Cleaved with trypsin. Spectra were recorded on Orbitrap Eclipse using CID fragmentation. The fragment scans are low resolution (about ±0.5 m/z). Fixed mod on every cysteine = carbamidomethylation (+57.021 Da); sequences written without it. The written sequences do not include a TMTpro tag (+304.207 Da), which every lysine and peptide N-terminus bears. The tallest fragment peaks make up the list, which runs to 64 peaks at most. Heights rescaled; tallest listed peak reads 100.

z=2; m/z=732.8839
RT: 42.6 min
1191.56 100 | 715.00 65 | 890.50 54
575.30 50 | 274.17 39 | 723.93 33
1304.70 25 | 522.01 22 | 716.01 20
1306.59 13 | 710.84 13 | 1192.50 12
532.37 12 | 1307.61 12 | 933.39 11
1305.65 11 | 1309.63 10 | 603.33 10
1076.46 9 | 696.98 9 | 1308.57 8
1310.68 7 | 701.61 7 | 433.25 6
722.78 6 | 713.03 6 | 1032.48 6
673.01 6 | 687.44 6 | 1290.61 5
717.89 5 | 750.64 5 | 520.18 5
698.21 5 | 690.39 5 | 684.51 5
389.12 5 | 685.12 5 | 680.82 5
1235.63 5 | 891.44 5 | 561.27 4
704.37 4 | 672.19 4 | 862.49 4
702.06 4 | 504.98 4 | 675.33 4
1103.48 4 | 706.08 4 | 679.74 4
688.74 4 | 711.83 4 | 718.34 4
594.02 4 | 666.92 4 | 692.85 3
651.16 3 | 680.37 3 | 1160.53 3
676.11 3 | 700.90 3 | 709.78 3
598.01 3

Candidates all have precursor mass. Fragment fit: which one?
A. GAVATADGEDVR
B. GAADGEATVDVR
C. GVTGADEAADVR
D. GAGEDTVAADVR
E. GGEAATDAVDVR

Answer: A, GAVATADGEDVR.

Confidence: 0.99
Marked peaks:
274.17 y2
389.12 y3
433.25 b2
532.37 b3
575.30 y5
603.33 b4
672.19 y6-H2O
690.39 y6
704.37 b5
723.93 p-H2O 2+
890.50 b7
891.44 b7 13C
933.39 y9
1032.48 y10
1076.46 b9
1103.48 y11
1191.56 b10
1192.50 b10 13C
1290.61 b11